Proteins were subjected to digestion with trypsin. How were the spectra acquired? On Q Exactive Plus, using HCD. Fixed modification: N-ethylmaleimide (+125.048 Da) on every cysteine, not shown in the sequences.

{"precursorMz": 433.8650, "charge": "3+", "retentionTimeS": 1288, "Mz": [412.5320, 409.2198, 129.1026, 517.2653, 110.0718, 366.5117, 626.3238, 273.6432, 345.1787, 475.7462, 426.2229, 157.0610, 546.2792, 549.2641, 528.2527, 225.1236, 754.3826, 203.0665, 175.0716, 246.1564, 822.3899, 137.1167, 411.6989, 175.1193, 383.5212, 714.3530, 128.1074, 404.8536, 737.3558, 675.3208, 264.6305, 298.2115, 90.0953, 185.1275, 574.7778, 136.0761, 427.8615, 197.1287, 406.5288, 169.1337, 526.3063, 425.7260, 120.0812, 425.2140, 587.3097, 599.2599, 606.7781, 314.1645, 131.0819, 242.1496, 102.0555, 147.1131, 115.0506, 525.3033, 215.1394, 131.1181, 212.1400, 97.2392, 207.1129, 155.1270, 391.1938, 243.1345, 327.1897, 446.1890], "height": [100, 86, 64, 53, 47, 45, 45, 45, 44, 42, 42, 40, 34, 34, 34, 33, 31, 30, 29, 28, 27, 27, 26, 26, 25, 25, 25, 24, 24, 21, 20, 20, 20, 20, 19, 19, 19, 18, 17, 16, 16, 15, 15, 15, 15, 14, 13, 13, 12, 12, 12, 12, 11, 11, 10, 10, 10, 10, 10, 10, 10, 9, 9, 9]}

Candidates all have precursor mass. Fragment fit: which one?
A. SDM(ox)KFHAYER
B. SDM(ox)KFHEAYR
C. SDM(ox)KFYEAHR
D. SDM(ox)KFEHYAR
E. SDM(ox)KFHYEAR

D
The number of matched b and y ions is 8 for A, 10 for B, 8 for C, 13 for D and 9 for E.

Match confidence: 0.99
Fragment annotation:
102.0555	immonium E
110.0718	immonium H
120.0812	immonium F
136.0761	immonium Y
175.0716	a2
175.1193	y1
203.0665	b2
246.1564	y2
273.6432	y4++
366.5117	y8+++
404.8536	y9+++
409.2198	y3
411.6989	y6++
412.5320	precursor-CH4SO+++
427.8615	precursor-H2O+++
446.1890	b7++
475.7462	y7++
517.2653	y8-CH4SO++
546.2792	y4
549.2641	y8++
574.7778	y9-CH4SO++
606.7781	y9++
675.3208	y5
822.3899	y6